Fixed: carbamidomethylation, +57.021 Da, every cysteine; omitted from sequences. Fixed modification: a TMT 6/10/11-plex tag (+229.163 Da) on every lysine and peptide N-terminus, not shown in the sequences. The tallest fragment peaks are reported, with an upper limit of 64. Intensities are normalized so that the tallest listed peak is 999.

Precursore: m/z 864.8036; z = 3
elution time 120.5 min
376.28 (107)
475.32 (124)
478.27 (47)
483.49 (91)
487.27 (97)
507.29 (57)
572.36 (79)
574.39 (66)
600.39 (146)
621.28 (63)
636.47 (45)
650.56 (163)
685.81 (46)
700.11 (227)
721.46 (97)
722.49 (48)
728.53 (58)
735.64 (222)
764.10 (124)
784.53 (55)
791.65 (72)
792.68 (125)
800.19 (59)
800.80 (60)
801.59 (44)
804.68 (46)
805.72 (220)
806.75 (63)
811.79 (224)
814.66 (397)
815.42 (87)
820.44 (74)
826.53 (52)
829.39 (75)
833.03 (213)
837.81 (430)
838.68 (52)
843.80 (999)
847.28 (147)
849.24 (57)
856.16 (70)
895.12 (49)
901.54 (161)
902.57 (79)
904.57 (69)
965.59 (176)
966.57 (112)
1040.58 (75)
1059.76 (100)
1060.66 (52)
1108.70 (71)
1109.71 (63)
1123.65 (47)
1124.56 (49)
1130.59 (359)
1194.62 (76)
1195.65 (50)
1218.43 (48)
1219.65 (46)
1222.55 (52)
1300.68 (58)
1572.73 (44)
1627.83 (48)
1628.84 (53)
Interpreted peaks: b13^2 at 814.66, b10^2 at 700.11, b11^2 at 735.64, y6 at 965.59, b9^2 at 650.56, b12^2 at 764.10, y2 at 475.32, y6 isotope at 966.57, y1 at 376.28, b17^2 at 1059.76, y4 at 721.46, y6^2 at 483.49, y9 at 1194.62, y3 at 574.39, b13 isotope at 1628.84, b5 at 826.53, y9 isotope at 1195.65, b13 at 1627.83, y4 isotope at 722.49, b6^2 at 478.27, y8 at 1123.65
Rank 1: RGHVFEESQVAGTPM[Oxidation]FVVK (confident, 99%)
Modified residues: oxidation on M15
Error: -1.8 ppm
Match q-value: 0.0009
Protein match: Elongation factor 2 (Eef2, P58252)
Position in protein: 767-785
Organism: Mus musculus
Observed mass: 2591.389 Da
Residues the ladder does not order: R1-F5, E7-Q9, P14-M15

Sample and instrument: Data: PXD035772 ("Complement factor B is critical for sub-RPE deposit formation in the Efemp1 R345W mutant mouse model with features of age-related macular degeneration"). Source organism: Mus musculus. Digest: trypsin. Run on Orbitrap Fusion Lumos, fragmented with CID. MS2 resolution: low (0.5 m/z tolerance).